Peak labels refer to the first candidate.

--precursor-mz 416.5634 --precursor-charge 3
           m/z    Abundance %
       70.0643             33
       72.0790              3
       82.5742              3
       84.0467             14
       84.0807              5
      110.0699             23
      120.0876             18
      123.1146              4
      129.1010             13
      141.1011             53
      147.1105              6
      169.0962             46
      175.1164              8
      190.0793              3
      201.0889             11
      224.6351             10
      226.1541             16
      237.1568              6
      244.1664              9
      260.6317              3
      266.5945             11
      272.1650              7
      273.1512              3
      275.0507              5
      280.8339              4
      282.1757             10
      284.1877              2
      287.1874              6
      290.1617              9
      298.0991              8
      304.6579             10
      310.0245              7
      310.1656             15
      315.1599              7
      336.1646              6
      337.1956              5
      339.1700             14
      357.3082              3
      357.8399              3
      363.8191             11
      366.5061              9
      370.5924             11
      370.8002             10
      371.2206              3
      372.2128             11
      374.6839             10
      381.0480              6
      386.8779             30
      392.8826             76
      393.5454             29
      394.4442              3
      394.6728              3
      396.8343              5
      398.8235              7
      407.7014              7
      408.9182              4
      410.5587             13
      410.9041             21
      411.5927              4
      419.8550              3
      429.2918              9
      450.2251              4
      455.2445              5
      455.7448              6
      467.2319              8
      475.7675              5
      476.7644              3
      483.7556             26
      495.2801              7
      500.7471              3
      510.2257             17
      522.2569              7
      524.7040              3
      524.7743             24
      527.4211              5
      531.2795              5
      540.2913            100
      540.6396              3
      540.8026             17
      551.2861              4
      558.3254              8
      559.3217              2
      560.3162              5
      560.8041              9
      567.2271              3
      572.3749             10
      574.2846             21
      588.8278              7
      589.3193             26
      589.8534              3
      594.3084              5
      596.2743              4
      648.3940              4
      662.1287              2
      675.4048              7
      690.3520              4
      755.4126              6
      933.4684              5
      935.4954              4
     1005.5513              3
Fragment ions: y1+ +K at 147.11; y2+ +P at 244.17; y5+ +EGK at 558.33; y8++ +HDV at 455.24; y9++ +G at 483.76; y10++ +L at 540.29; y11++ +P at 588.83; y11+++ at 392.88; b2+ +AP at 169.10; b3+ +L at 282.18; b7+ at 690.35; b11++ at 551.29; y1-H2O+ at 129.10; y2-H2O+ at 226.15; a2+ at 141.10; p-H2O+++ at 410.56; imm P at 70.06; imm V at 72.08; imm K-NH3 at 84.08; imm H at 110.07; y8++ M+1 at 455.74
Top candidate: APLGHDVEGKPK (99%)
Modifications: none; Precursor mass error: +1.1 ppm; Backbone bonds with an ion: 7 of 11; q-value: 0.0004; Protein: NADH-cytochrome b5 reductase (L484_005844, W9QFK6); Protein positions: 134-145

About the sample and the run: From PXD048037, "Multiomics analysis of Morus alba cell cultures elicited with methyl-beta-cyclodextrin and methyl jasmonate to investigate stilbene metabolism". organism=Morus alba. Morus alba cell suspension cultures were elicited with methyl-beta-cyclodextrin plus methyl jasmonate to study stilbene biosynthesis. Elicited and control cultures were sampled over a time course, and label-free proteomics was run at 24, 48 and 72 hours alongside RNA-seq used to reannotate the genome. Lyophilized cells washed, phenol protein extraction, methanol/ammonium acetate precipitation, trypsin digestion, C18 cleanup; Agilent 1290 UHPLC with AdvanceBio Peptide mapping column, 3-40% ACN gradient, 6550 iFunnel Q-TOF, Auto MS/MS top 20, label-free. Conditions of this sample: material: suspension culture cells; extract: total protein, phenol extraction, tryptic digest; time: 24 h. The digesting enzyme was trypsin. Precursors were fragmented using CID; instrument: 6550 iFunnel Q-TOF LC/MS.